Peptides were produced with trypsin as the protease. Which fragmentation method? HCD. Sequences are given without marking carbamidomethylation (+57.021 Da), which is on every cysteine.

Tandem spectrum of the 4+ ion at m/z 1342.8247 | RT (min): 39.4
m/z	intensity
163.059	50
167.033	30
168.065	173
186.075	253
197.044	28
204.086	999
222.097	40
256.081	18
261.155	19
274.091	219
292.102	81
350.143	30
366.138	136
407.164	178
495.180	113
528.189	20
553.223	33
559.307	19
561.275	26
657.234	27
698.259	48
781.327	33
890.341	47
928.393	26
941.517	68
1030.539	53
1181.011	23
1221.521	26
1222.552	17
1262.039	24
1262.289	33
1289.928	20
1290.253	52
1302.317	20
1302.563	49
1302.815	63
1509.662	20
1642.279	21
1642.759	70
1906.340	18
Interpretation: unassigned
Neutral mass: 5367.270 Da